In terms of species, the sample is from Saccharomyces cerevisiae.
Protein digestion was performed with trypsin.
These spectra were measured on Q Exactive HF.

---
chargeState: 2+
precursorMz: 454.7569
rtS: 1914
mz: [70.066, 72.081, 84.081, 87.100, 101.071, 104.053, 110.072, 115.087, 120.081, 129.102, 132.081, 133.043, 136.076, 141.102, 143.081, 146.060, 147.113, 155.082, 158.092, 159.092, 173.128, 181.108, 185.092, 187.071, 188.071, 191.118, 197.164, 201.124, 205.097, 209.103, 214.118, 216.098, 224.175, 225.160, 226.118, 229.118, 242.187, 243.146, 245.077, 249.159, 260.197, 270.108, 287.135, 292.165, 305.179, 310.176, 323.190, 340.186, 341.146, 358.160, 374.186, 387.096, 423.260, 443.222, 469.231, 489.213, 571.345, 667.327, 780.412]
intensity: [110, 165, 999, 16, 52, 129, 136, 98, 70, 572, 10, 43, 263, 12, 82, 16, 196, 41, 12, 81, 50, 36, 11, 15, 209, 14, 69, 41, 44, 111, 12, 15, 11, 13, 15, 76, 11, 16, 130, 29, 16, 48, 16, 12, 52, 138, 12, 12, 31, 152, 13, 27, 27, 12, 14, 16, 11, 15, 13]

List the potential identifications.
KLDELYK
ID confidence: probable

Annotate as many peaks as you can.
84.081 [Imm-K-NH3]; 129.102 [y1-H2O]; 136.076 [Imm-Y]; 147.113 [y1]; 310.176 [y2]; 423.260 [y3]; 667.327 [y5]; 469.231 [b4-NH3]; 225.160 [b2-NH3]; 780.412 [y6]; 340.186 [b3-NH3]; 292.165 [y2-H2O]; 224.175 [b2-H2O]; 242.187 [b2]

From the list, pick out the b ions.
b2.

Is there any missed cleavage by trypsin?
Yes; the enzyme missed 1, after K1.

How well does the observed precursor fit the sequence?
Expected m/z 454.7580; deviation -2.5 ppm.